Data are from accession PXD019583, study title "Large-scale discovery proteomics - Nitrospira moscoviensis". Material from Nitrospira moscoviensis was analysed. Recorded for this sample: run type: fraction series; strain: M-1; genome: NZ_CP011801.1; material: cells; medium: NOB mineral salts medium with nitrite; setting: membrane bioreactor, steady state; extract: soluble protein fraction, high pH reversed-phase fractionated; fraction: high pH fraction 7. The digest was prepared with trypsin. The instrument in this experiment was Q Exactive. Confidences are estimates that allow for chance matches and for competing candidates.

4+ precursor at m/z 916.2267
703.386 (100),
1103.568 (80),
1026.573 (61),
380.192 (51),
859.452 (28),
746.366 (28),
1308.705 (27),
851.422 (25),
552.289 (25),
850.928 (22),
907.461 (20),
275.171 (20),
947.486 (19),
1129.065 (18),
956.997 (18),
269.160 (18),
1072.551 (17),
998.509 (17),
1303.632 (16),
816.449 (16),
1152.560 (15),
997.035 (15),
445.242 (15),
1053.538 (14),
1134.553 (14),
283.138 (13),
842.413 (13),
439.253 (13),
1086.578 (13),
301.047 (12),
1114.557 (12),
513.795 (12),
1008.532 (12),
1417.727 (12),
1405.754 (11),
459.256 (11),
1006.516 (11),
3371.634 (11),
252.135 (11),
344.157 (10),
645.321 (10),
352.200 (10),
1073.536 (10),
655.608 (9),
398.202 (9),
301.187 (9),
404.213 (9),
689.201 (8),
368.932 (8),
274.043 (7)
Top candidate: ELMVQVHDTVPHTVNIVTAGNPPGQPIEVALEAGK as its M+1 isotope (0.90)
Modified residues: none | Share of listed intensity explained: 53%
Fragment matches:
internal-PPG: 252.135
y3: 275.171
internal-PGQ: 283.138
internal-TAGN: 344.157
internal-PPGQ: 380.192
y4: 404.213
internal-PIEV: 439.253
y10^2: 513.795
y14^2: 703.386
y8: 816.449
b15-NH3^2: 842.413
b15^2: 850.928
b15^2 M+1: 851.422
b16^2: 907.461
b17^2: 956.997
b18-H2O^2: 998.509
y10: 1026.573
b31^3: 1086.578
b10-H2O: 1134.553
b10: 1152.560
y13: 1308.705
y14: 1405.754